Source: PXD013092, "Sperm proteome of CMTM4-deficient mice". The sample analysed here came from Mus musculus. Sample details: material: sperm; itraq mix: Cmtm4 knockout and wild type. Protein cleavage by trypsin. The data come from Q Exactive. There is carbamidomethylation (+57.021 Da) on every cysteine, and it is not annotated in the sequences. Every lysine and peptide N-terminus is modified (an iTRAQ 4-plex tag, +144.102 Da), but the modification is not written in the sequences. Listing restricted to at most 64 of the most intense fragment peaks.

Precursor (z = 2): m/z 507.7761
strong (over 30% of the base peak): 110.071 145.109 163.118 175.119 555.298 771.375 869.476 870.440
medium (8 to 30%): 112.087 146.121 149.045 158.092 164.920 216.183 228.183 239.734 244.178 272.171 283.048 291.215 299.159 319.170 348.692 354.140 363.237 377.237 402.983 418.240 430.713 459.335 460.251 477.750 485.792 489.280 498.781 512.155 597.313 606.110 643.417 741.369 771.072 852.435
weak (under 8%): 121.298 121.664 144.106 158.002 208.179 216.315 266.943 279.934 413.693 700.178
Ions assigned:
175.119 → y1
319.170 → y3
418.240 → y4
555.298 → y5
771.375 → y7
244.178 → b1
460.251 → b3
597.313 → b4
299.159 → b4++
348.692 → b5++
158.092 → y1-NH3
216.183 → a1
354.140 → int. SEH
110.071 → H immonium
112.087 → R-NH3 immonium
145.109 → tag ion
Possible identities: {"VSEHVGSR": "firm, 98%"}
Modified residues: only the fixed ones | Theoretical neutral mass: 1013.5376 Da | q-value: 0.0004 | Measured neutral mass: 1013.538 Da | Order not fixed by the main ion series: S2-E3, G6-S7